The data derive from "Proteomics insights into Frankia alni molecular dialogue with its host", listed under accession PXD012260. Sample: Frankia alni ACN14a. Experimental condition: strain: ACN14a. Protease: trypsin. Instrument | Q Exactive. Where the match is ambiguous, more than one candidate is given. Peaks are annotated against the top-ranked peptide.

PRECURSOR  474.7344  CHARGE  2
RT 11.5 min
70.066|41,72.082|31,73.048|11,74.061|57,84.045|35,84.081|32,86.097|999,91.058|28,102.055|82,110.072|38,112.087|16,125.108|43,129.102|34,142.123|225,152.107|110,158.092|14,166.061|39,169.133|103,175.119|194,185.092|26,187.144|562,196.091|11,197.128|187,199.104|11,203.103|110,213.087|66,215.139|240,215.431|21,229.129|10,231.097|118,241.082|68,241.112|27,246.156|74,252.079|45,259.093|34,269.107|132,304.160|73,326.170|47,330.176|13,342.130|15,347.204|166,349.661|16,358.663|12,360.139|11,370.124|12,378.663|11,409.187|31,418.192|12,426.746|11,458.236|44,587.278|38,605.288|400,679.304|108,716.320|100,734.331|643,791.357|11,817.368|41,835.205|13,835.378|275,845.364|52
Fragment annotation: 74.06 [immonium T] | 84.05 [immonium E-H2O] | 86.10 [immonium L/I] | 102.06 [immonium E] | 112.09 [immonium R-NH3] | 158.09 [y(1)-NH3] | 175.12 [y(1)] | 187.14 [a(2)] | 197.13 [b(2)-H2O] | 203.10 [int TE-CO] | 213.09 [int TE-H2O] | 215.14 [b(2)] | 229.13 [y(2)-NH3] | 231.10 [int TE] | 241.08 [int EE-H2O] | 246.16 [y(2)] | 259.09 [int EE] | 326.17 [b(3)-H2O] | 330.18 [y(3)-NH3] | 342.13 [int TEE-H2O] | 347.20 [y(3)] | 358.66 [y(6)-H2O(2+)] | 360.14 [int TEE] | 409.19 [y(7)-H2O(2+)] | 418.19 [y(7)(2+)] | 458.24 [y(4)-H2O] | 587.28 [y(5)-H2O] | 605.29 [y(5)] | 716.32 [y(6)-H2O] | 734.33 [y(6)] | 817.37 [y(7)-H2O] | 835.38 [y(7)]
Candidate: LTEEETAR [firm, 99%]
Molecular formula: C38H65N11O17
Theoretical neutral mass: 947.4560 Da
Precursor error: -1.8 ppm
Intensity explained: 78%
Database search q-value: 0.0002